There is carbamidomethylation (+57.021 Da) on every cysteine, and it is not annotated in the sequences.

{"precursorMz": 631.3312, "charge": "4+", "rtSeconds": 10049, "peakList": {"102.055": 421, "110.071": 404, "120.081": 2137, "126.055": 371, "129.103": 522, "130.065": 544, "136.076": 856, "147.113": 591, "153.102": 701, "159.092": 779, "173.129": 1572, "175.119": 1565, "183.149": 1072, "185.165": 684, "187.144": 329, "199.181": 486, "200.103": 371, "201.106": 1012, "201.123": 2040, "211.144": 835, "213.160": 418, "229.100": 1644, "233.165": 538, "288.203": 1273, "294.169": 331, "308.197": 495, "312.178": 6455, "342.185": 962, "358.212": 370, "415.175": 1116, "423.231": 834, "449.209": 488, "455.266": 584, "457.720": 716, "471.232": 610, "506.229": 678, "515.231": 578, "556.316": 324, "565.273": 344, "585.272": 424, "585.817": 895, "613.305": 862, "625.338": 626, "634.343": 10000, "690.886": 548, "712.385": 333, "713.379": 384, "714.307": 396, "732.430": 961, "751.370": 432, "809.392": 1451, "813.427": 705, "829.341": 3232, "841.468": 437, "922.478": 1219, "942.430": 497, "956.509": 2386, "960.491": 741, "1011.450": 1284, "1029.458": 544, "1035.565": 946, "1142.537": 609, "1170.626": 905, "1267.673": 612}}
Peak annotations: y1 = 175.119; y2 = 312.178; y5 = 613.305; y7 = 813.427; y8 = 960.491; y10 = 1170.626; y10 2+ = 585.817; y11 = 1267.673; y11 2+ = 634.343; y11 3+ = 423.231; y12 2+ = 690.886; b2 = 200.103; b4 = 471.232; b5 = 585.272; b7 = 829.341; b7 2+ = 415.175; b8 = 942.430; b9 = 1029.458; b9 2+ = 515.231; b10 = 1142.537; y2-H2O = 294.169; y11-H2O 2+ = 625.338; b9-H2O = 1011.450; b9-H2O 2+ = 506.229; internal-IS-CO = 173.129; internal-IP-CO = 183.149; internal-IS = 201.123; internal-IP = 211.144; internal-IPP = 308.197; internal-PLF = 358.212; internal-PPLF = 455.266; internal-PPLFT = 556.316; immonium E = 102.055; immonium H = 110.071; immonium F = 120.081
Peptide candidates: {"AQRN[+0.9840]NEDISIIPPLFTVSVDHR": "moderate, 80%", "AQRNN[+0.9840]EDISIIPPLFTVSVDHR": "very weak, 10%"}
These differ only in where the modification sits.
Taxon: Homo sapiens
Precursor neutral mass: 2521.296 Da

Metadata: The sample derives from Homo sapiens. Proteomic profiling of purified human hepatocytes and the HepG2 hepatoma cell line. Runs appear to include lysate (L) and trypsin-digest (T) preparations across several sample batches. Sample details: method: Q Exactive, LC-MS/MS. The digesting enzyme was trypsin. Peptide fragmentation: HCD.